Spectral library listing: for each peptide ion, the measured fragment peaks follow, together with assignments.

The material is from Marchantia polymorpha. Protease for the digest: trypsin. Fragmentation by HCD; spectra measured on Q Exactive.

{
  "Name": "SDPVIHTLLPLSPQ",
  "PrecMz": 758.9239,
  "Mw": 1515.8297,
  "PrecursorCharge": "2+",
  "ions": [[101.07,3,"Q immonium"],[102.06,2],[104.05,1],[110.07,4,"H immonium"],[120.08,3],[129.10,5],[130.05,4,"y1-NH3"],[133.06,3],[136.08,3],[143.12,1],[147.08,19,"y1"],[157.10,2,"SP-CO internal"],[159.09,1],[169.13,2,"PV-CO internal"],[173.09,17],[175.12,1],[183.15,2,"LP-CO internal"],[185.09,5,"SP internal"],[185.17,1],[187.07,1],[187.11,3],[197.13,2,"PV internal"],[201.12,2,"LS internal"],[209.09,2],[211.14,2,"LP internal"],[213.09,2,"DP internal"],[215.14,1,"TL internal"],[226.12,1,"y2-H2O"],[227.10,5,"y2-NH3"],[228.13,6],[229.15,2],[230.11,1],[242.15,1],[244.13,100,"y2"],[251.15,1,"IH internal"],[258.11,5],[275.13,1],[280.16,1,"PLS-H2O internal"],[283.14,3],[284.12,1],[286.14,1],[298.18,3,"PLS internal"],[300.12,1,"b3"],[313.15,2,"y3-H2O"],[326.21,2],[331.16,16,"y3"],[343.16,2],[352.20,2,"IHT internal"],[371.19,1,"a4"],[386.17,9],[399.19,2,"b4"],[407.20,3],[447.27,1,"PVIH internal"],[465.28,3,"IHTL internal"],[471.26,1],[483.22,1],[486.24,1],[499.25,9],[512.28,3,"b5"],[513.21,1],[523.29,2,"y5-H2O"],[541.30,11,"y5"],[548.32,1,"PVIHT internal"],[582.28,2],[598.32,4],[600.30,2],[649.33,3,"b6"],[654.37,1],[661.40,2,"PVIHTL internal"],[723.40,1],[727.36,1],[728.35,1],[732.36,2,"b7-H2O"],[739.32,1],[750.38,5,"b7"],[774.49,4],[775.48,2],[795.86,1],[835.45,1],[842.41,1],[845.45,6,"b8-H2O"],[863.46,10,"b8"],[873.90,1],[929.42,1],[932.49,1],[938.44,2],[948.53,2],[958.54,3,"b9-H2O"],[959.52,2],[976.55,18,"b9"],[985.46,1],[1052.47,1],[1060.50,1],[1186.68,2,"b11"],[1187.66,1],[1255.71,3,"b12-H2O"],[1273.72,3,"b12"],[1274.68,1]]
}
Assignment confidence: almost certain

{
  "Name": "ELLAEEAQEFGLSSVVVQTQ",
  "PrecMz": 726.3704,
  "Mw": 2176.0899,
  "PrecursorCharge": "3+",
  "ions": [[101.07,19,"Q immonium"],[102.06,20,"a1"],[104.05,5],[120.08,80,"F immonium"],[129.07,6,"y1-H2O"],[129.10,4],[130.05,33,"y1-NH3"],[133.09,7],[136.08,12],[143.12,10,"GL-CO internal"],[147.08,90,"y1"],[147.09,7],[159.11,10,"SV-CO internal"],[171.11,8,"GL internal"],[171.15,11,"VV-CO internal"],[173.09,5,"AE-CO internal"],[179.05,5],[185.09,4],[185.13,8,"LA internal"],[185.17,12],[187.11,13,"SV internal"],[187.14,8],[197.13,7],[199.15,17,"VV internal"],[201.09,8,"AE internal"],[201.12,10,"LS internal"],[201.15,5],[212.10,9],[213.09,10],[213.16,7],[215.14,36,"a2"],[225.12,9,"b2-H2O"],[228.14,18,"VQ internal"],[230.11,23,"y2-H2O"],[231.10,11,"y2-NH3"],[240.14,5],[242.15,7],[243.13,39,"b2"],[246.18,5],[248.12,100,"y2"],[256.13,10,"SSV-H2O internal"],[258.11,8,"QE internal"],[274.14,7,"SSV internal"],[277.14,4],[282.18,6],[286.18,12,"SVV internal"],[304.16,4],[314.17,8,"LAE internal"],[327.20,9,"VVQ internal"],[329.18,7,"VQT internal"],[330.13,16,"AEE internal"],[338.21,22,"b3-H2O"],[340.16,11],[341.15,9],[356.22,10,"b3"],[358.17,36,"y3-H2O"],[359.16,8,"y3-NH3"],[373.21,12,"SSVV internal"],[376.18,18,"y3"],[381.25,7],[385.24,6,"SVVV internal"],[401.17,5,"AEEA internal"],[404.21,11],[409.24,16,"b4-H2O"],[412.23,4],[427.26,9,"b4"],[428.25,9,"VVQT internal"],[438.27,5],[440.22,7],[445.16,4],[457.24,17,"y4-H2O"],[470.26,5],[472.28,7],[475.25,11,"y4"],[538.29,9,"b5-H2O"],[543.31,8],[556.30,14,"b5"],[609.29,13],[615.32,9],[615.83,8],[665.82,6],[666.34,5],[667.33,6,"b6-H2O"],[685.34,18,"b6"],[686.33,7],[701.36,6],[707.39,6],[731.37,5],[743.41,8],[756.38,15,"b7"],[773.39,5],[807.40,12],[829.43,7,"y8-H2O"],[866.40,5],[884.43,15,"b8"],[924.42,5],[995.46,7,"b9-H2O"],[1013.47,25,"b9"],[1021.52,5],[1217.55,15,"b11"]]
}
Assignment confidence: almost certain

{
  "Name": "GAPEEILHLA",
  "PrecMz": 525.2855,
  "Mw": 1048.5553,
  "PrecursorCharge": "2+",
  "ions": [[101.07,26,"a2"],[102.06,3,"E immonium"],[110.07,39,"H immonium"],[120.08,8],[121.79,2],[129.07,13,"b2"],[129.10,11],[132.10,3],[136.08,5],[141.10,3],[157.13,3],[166.06,2],[169.10,3],[171.11,3],[171.15,22],[175.12,5],[185.13,3,"y2-H2O"],[187.11,6],[199.11,32],[199.15,7],[201.12,4],[203.14,33,"y2"],[211.15,2],[215.14,6],[223.16,3],[226.12,3,"b3"],[227.10,40],[229.12,3],[229.16,4],[243.13,3],[251.15,20],[314.17,7],[322.14,2],[323.14,3],[330.28,2],[340.20,29,"y3"],[346.19,12],[351.18,3],[356.15,18,"PEE internal"],[360.12,2],[360.19,68],[364.24,8,"ILH internal"],[400.64,2],[402.74,6],[416.73,19],[425.16,2],[425.74,7],[436.23,3],[452.25,6,"y8-H2O^2"],[452.75,6,"y8-H2O^2 13C"],[453.28,7,"y4"],[461.20,2],[461.26,100,"y8^2"],[469.23,11,"PEEI internal"],[475.27,3],[493.28,7,"EILH internal"],[506.27,5],[507.28,7],[554.32,6],[564.30,3],[566.36,4,"y5"],[582.31,16,"PEEIL internal"],[594.33,3],[606.36,9],[620.36,5],[621.36,6],[622.32,6],[677.40,5,"y6-H2O"],[691.37,6],[695.41,22,"y6"],[708.40,2],[719.37,30,"PEEILH internal"],[720.37,9],[734.44,6],[735.40,6],[786.17,2],[806.44,3,"y7-H2O"],[824.45,20,"y7"],[847.46,3],[848.46,8],[849.47,20],[921.51,9,"y8"],[922.49,2]]
}
Assignment confidence: almost certain